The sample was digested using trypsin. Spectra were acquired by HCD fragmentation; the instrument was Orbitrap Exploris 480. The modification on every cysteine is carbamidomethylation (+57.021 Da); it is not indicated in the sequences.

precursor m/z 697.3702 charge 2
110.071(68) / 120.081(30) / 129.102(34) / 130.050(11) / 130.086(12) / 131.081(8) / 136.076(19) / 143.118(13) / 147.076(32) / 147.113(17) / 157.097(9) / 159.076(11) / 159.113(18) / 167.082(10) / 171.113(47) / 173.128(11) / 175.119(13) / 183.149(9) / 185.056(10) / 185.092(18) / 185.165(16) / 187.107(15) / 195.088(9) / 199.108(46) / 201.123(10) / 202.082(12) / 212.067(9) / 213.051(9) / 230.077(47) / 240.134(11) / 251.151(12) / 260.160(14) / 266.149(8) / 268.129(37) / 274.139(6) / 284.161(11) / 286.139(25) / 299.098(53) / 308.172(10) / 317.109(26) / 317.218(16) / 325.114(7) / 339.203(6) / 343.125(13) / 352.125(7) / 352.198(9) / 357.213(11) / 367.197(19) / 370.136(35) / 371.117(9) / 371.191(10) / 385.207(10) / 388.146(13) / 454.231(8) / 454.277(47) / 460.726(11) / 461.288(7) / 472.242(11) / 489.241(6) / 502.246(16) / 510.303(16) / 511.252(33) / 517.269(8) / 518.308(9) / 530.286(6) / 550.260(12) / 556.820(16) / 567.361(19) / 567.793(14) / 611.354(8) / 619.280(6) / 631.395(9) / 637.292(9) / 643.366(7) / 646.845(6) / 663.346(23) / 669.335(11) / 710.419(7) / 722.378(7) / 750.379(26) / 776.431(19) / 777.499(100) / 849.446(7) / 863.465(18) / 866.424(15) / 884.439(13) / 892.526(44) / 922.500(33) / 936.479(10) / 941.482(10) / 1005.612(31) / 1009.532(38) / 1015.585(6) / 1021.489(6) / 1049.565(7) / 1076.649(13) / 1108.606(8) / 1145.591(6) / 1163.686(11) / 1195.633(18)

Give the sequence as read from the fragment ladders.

The precursor has m/z 697.3702 and charge 2+, which gives a neutral mass of 1392.726 Da.

y series | from C-terminus | start H2O + H+ (19.018):
y1 147.076: +128.058 = Q
y2 260.160: +113.084 = L/I
y4 510.303: +250.143 = a gap consistent with H + L/I
y5 611.354: +101.051 = T
y6 710.419: +99.065 = V
y8 922.500: +212.081 = a gap consistent with D + P
y9 1009.532: +87.032 = S
y10 1108.606: +99.074 = V
y11 1195.633: +87.027 = S
From the final y ion to the whole peptide (MH+): 198.10 = a gap consistent with P + T

Here is the b series, read from the N-terminus and starting from a proton (1.007):
b2 199.108: +198.101 = a gap consistent with P + T
b3 286.139: +87.031 = S
b4 385.207: +99.068 = V
b5 472.242: +87.035 = S
b 884.439: +412.197 = a gap, left open
b 1021.489: +137.050 = H
Last b -> MH+ - H2O (whole peptide): 354.23 = a gap, left open

Between the cleavages of b 1021.489 and y 260.160, by the precursor mass: 113.09 = L/I

From these steps alone: <gap 198.101>SVS<gap 212.081>VTHLLQ. Read L as L or I.

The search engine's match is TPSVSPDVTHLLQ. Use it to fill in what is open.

- TP: calculated 198.100, observed 198.101
- PD: calculated 212.080, observed 212.081
Its calculated mass is 1392.725 Da, and the precursor gives 1392.726.

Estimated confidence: 0.99
Assignments: [(110.071, "H immonium"), (130.050, "y1-17"), (147.076, "y1"), (171.113, "a2"), (199.108, "b2"), (260.160, "y2"), (266.149, "int. PSV-18"), (268.129, "b3-18"), (274.139, "int. SVS"), (284.161, "int. PSV"), (286.139, "b3"), (352.198, "int. THL"), (357.213, "a4"), (367.197, "b4-18"), (371.191, "int. PSVS"), (385.207, "b4"), (454.231, "b5-18"), (472.242, "b5"), (502.246, "b10-18^2"), (510.303, "y4"), (511.252, "b10^2"), (550.260, "int. PDVTH"), (567.793, "b11^2"), (611.354, "y5"), (646.845, "y12^2"), (663.346, "int. PDVTHL"), (710.419, "y6"), (866.424, "b9-18"), (884.439, "b9"), (922.500, "y8"), (1009.532, "y9"), (1021.489, "b10"), (1108.606, "y10"), (1195.633, "y11")]